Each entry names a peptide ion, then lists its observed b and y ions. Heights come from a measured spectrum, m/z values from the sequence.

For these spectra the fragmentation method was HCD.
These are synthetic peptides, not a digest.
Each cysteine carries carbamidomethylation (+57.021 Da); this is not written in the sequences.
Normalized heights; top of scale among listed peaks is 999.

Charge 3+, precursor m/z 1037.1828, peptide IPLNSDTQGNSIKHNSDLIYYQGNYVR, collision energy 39
<peaks>
m/z: 175.119; ab: 482; label: y1,
m/z: 211.144; ab: 999; label: b2,
m/z: 274.187; ab: 83; label: y2,
m/z: 324.228; ab: 90; label: b3,
m/z: 437.251; ab: 89; label: y3,
m/z: 438.271; ab: 84; label: b4,
m/z: 608.315; ab: 364; label: y5,
m/z: 736.374; ab: 313; label: y6,
m/z: 871.418; ab: 62; label: y14 2+,
m/z: 899.437; ab: 531; label: y7,
m/z: 935.466; ab: 86; label: y15 2+,
m/z: 1062.500; ab: 960; label: y8,
m/z: 1092.545; ab: 58; label: y18 2+,
m/z: 1121.056; ab: 75; label: y19 2+,
m/z: 1175.584; ab: 341; label: y9,
m/z: 1288.668; ab: 570; label: y10,
m/z: 1403.695; ab: 161; label: y11,
m/z: 1490.727; ab: 369; label: y12,
m/z: 1604.770; ab: 369; label: y13,
m/z: 1741.829; ab: 233; label: y14
</peaks>

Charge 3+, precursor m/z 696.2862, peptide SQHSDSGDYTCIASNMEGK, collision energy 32
<peaks>
m/z: 147.113; ab: 141; label: y1,
m/z: 204.134; ab: 256; label: y2,
m/z: 216.098; ab: 65; label: b2,
m/z: 333.177; ab: 140; label: y3,
m/z: 353.157; ab: 60; label: b3,
m/z: 440.189; ab: 50; label: b4,
m/z: 464.217; ab: 151; label: y4,
m/z: 489.183; ab: 29; label: b9 2+,
m/z: 539.707; ab: 30; label: b10 2+,
m/z: 555.216; ab: 54; label: b5,
m/z: 578.260; ab: 170; label: y5,
m/z: 619.723; ab: 29; label: b11 2+,
m/z: 642.248; ab: 49; label: b6,
m/z: 665.292; ab: 529; label: y6,
m/z: 736.329; ab: 999; label: y7,
m/z: 814.296; ab: 89; label: b8,
m/z: 849.413; ab: 417; label: y8,
m/z: 1009.444; ab: 41; label: y9,
m/z: 1238.438; ab: 109; label: b11
</peaks>

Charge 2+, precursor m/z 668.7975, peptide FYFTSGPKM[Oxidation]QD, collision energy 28
<peaks>
m/z: 134.045; ab: 25; label: y1,
m/z: 262.103; ab: 77; label: y2,
m/z: 311.139; ab: 999; label: b2,
m/z: 409.139; ab: 85; label: y3,
m/z: 440.197; ab: 11; label: y8 2+,
m/z: 458.207; ab: 146; label: b3,
m/z: 513.732; ab: 33; label: y9 2+,
m/z: 537.234; ab: 44; label: y4,
m/z: 559.255; ab: 71; label: b4,
m/z: 595.263; ab: 16; label: y10 2+,
m/z: 602.279; ab: 12; label: b10 2+,
m/z: 634.286; ab: 241; label: y5,
m/z: 691.308; ab: 334; label: y6,
m/z: 703.309; ab: 8; label: b6,
m/z: 778.340; ab: 389; label: y7,
m/z: 879.388; ab: 370; label: y8,
m/z: 928.456; ab: 32; label: b8,
m/z: 1026.456; ab: 426; label: y9,
m/z: 1075.492; ab: 49; label: b9,
m/z: 1189.519; ab: 37; label: y10
</peaks>

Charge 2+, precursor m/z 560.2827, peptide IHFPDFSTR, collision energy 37
<peaks>
m/z: 175.119; ab: 118; label: y1,
m/z: 251.150; ab: 999; label: b2,
m/z: 276.167; ab: 24; label: y2,
m/z: 361.677; ab: 41; label: y6 2+,
m/z: 363.199; ab: 31; label: y3,
m/z: 398.219; ab: 330; label: b3,
m/z: 435.211; ab: 10; label: y7 2+,
m/z: 503.741; ab: 35; label: y8 2+,
m/z: 510.267; ab: 615; label: y4,
m/z: 610.298; ab: 1; label: b5,
m/z: 625.294; ab: 70; label: y5,
m/z: 722.347; ab: 813; label: y6,
m/z: 869.415; ab: 463; label: y7,
m/z: 1006.474; ab: 15; label: y8
</peaks>

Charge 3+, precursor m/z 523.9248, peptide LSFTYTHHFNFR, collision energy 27
<peaks>
m/z: 175.119; ab: 33; label: y1,
m/z: 201.123; ab: 227; label: b2,
m/z: 360.682; ab: 27; label: y5 2+,
m/z: 429.212; ab: 85; label: y6 2+,
m/z: 436.230; ab: 32; label: y3,
m/z: 479.736; ab: 88; label: y7 2+,
m/z: 561.267; ab: 218; label: y8 2+,
m/z: 583.299; ab: 97; label: y4,
m/z: 611.791; ab: 576; label: y9 2+,
m/z: 612.303; ab: 387; label: b5,
m/z: 685.325; ab: 931; label: y10 2+,
m/z: 720.358; ab: 260; label: y5,
m/z: 728.841; ab: 999; label: y11 2+,
m/z: 857.417; ab: 70; label: y6,
m/z: 958.464; ab: 52; label: y7,
m/z: 1121.528; ab: 25; label: y8
</peaks>

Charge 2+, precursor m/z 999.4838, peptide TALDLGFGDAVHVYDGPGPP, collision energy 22
<peaks>
m/z: 213.123; ab: 999; label: y2,
m/z: 367.198; ab: 224; label: y4,
m/z: 401.203; ab: 141; label: b4,
m/z: 424.219; ab: 226; label: y5,
m/z: 514.287; ab: 175; label: b5,
m/z: 539.246; ab: 186; label: y6,
m/z: 718.377; ab: 194; label: b7,
m/z: 893.426; ab: 139; label: b18 2+,
m/z: 913.441; ab: 147; label: y18 2+,
m/z: 941.952; ab: 157; label: b19 2+,
m/z: 1280.591; ab: 243; label: y13,
m/z: 1484.680; ab: 136; label: y15,
m/z: 1785.844; ab: 148; label: b18
</peaks>

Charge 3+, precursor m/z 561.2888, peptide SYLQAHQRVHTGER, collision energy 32
<peaks>
m/z: 175.119; ab: 234; label: y1,
m/z: 251.103; ab: 412; label: b2,
m/z: 364.187; ab: 53; label: b3,
m/z: 462.231; ab: 57; label: y4,
m/z: 491.762; ab: 154; label: y8 2+,
m/z: 492.754; ab: 67; label: b8 2+,
m/z: 560.292; ab: 276; label: y9 2+,
m/z: 595.810; ab: 598; label: y10 2+,
m/z: 659.840; ab: 776; label: y11 2+,
m/z: 698.358; ab: 79; label: y6,
m/z: 716.382; ab: 999; label: y12 2+
</peaks>

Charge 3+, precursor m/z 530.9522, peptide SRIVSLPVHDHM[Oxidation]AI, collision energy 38
<peaks>
m/z: 132.102; ab: 169; label: y1,
m/z: 203.139; ab: 94; label: y2,
m/z: 244.140; ab: 57; label: b2,
m/z: 272.166; ab: 68; label: b5 2+,
m/z: 328.708; ab: 29; label: b6 2+,
m/z: 350.174; ab: 46; label: y3,
m/z: 357.224; ab: 46; label: b3,
m/z: 370.163; ab: 25; label: y6 2+,
m/z: 377.235; ab: 67; label: b7 2+,
m/z: 456.293; ab: 116; label: b4,
m/z: 468.224; ab: 36; label: y8 2+,
m/z: 487.233; ab: 77; label: y4,
m/z: 495.298; ab: 71; label: b9 2+,
m/z: 543.325; ab: 684; label: b5,
m/z: 552.812; ab: 377; label: b10 2+,
m/z: 602.260; ab: 43; label: y5,
m/z: 621.341; ab: 496; label: b11 2+,
m/z: 656.409; ab: 999; label: b6,
m/z: 694.859; ab: 74; label: b12 2+,
m/z: 730.377; ab: 29; label: b13 2+,
m/z: 739.319; ab: 106; label: y6,
m/z: 753.462; ab: 28; label: b7,
m/z: 838.388; ab: 28; label: y7,
m/z: 852.530; ab: 220; label: b8,
m/z: 935.440; ab: 41; label: y8,
m/z: 989.589; ab: 70; label: b9,
m/z: 1104.616; ab: 148; label: b10
</peaks>

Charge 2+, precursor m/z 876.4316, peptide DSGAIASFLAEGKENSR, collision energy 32
<peaks>
m/z: 175.119; ab: 105; label: y1,
m/z: 203.066; ab: 34; label: b2,
m/z: 260.088; ab: 311; label: b3,
m/z: 262.151; ab: 35; label: y2,
m/z: 331.125; ab: 999; label: b4,
m/z: 376.194; ab: 107; label: y3,
m/z: 444.209; ab: 217; label: b5,
m/z: 445.720; ab: 14; label: y8 2+,
m/z: 502.262; ab: 40; label: y9 2+,
m/z: 505.237; ab: 103; label: y4,
m/z: 515.246; ab: 129; label: b6,
m/z: 575.796; ab: 75; label: y10 2+,
m/z: 602.278; ab: 61; label: b7,
m/z: 619.312; ab: 157; label: y11 2+,
m/z: 633.331; ab: 52; label: y5,
m/z: 654.831; ab: 249; label: y12 2+,
m/z: 690.353; ab: 452; label: y6,
m/z: 711.373; ab: 167; label: y13 2+,
m/z: 746.891; ab: 41; label: y14 2+,
m/z: 749.346; ab: 56; label: b8,
m/z: 775.402; ab: 60; label: y15 2+,
m/z: 818.918; ab: 55; label: y16 2+,
m/z: 819.396; ab: 384; label: y7,
m/z: 862.430; ab: 33; label: b9,
m/z: 890.433; ab: 733; label: y8,
m/z: 933.468; ab: 14; label: b10,
m/z: 1003.517; ab: 538; label: y9,
m/z: 1150.585; ab: 432; label: y10,
m/z: 1237.617; ab: 799; label: y11,
m/z: 1308.654; ab: 944; label: y12,
m/z: 1376.669; ab: 15; label: b14,
m/z: 1421.738; ab: 181; label: y13,
m/z: 1492.775; ab: 17; label: y14
</peaks>